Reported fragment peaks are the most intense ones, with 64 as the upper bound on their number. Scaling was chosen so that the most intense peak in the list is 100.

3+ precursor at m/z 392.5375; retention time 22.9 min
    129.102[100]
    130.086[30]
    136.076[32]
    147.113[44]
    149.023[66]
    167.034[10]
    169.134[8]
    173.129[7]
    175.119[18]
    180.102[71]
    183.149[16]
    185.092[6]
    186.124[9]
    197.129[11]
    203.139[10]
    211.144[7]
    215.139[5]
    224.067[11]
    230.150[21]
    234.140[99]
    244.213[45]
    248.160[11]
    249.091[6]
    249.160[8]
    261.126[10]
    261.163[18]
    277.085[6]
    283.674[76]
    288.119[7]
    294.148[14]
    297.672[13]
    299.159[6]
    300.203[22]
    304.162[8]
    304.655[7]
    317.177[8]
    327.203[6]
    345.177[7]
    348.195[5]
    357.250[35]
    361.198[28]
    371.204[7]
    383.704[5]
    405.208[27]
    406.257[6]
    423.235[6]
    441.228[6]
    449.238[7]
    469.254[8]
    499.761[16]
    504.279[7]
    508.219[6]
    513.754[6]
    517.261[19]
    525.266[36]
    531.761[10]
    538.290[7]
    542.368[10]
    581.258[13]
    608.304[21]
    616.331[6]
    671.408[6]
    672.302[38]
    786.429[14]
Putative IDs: {"IM[+15.9949]EDEGKPIK": "high"}
Modified residues: oxidation on M2 | Formula: C50H86N12O18S | Calculated mass: 1174.5904 Da | Intensity explained: 25% | Bonds covered: 7 of 9 | From protein: Uncharacterized protein (EHI_083620, C4M946) | Taxon: Entamoeba histolytica | Precursor neutral mass: 1174.591 Da
Fragment annotation:
129.102 → y(1)-H2O
130.086 → y(1)-NH3
147.113 → y(1)
197.129 → b(2)-CH4SO
261.126 → b(2)
327.203 → y(6)-H2O++
357.250 → y(3)
371.204 → precursor-CH4SO+++
449.238 → y(8)-H2O++
499.761 → y(9)-CH4SO++
531.761 → y(9)++
542.368 → y(5)
671.408 → y(6)
786.429 → y(7)

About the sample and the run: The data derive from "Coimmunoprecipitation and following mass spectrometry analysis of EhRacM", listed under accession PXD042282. Sample species: Entamoeba histolytica HM-1:IMSS. The sample: strain: HM-1:IMSS; material: trophozoites; genotype: HA-EhRacM overexpression; treatment: DSP crosslinking; medium: BIS medium; extract: anti-HA co-immunoprecipitation eluate. Proteolysis: trypsin. Acquired on Orbitrap Fusion Lumos.